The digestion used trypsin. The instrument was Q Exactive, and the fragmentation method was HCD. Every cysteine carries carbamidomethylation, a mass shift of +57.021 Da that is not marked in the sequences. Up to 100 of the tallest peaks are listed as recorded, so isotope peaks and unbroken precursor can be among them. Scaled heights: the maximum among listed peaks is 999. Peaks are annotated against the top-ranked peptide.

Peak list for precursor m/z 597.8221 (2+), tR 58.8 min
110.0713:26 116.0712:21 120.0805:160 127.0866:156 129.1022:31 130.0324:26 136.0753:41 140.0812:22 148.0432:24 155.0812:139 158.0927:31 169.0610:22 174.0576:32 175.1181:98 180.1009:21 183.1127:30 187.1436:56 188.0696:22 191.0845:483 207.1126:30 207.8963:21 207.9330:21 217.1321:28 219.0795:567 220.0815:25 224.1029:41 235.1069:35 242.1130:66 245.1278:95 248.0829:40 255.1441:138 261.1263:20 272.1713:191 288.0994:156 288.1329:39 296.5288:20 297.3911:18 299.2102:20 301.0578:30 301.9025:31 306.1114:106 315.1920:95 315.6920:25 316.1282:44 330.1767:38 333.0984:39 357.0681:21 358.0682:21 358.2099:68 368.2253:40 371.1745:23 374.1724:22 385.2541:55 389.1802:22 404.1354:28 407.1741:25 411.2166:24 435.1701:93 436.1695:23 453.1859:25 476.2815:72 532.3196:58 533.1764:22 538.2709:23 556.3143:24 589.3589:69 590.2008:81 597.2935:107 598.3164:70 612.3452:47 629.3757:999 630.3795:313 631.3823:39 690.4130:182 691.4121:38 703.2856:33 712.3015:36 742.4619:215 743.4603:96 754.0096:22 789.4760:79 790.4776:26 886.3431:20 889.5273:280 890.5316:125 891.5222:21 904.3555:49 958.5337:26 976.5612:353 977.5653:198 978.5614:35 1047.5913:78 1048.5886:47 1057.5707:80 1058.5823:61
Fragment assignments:
ion	m/z
y1 +R	175.1181
y2 +P	272.1713
y3 +L	385.2541
y4 +F	532.3196
y5 +P	629.3757
y5²⁺	315.1920
y6 +L	742.4619
y7 +F	889.5273
y8 +S	976.5612
y9 +A	1047.5913
b2 +M[+15.9949]A	219.0795
b3 +S	306.1114
y1-NH3	158.0927
y2-NH3	255.1441
y3-NH3	368.2253
y5-NH3	612.3452
b2-CH4SO	155.0812
b3-CH4SO	242.1130
b3-H2O	288.0994
b4-CH4SO	389.1802
b4-H2O	435.1701
a2	191.0845
int SF-CO	207.1126
int PF-CO	217.1321
int SF	235.1069
int PF	245.1278
int FLP	358.2099
immonium F	120.0805
b2 M+1	220.0815
y5²⁺ M+1	315.6920
b4-H2O M+1	436.1695
y5 M+1	630.3795
y5 M+2	631.3823
y6 M+1	743.4603
y7 M+1	890.5316
y8 M+1	977.5653
y8 M+2	978.5614
y9 M+1	1048.5886
Suggested sequence: M[+15.9949]ASFLPFLPR (prob. 99%)
Mods: oxidation on M1; Elemental formula: C57H87N13O13S; Bond coverage: 9 of 9; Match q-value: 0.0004; Stretches of unproven order: none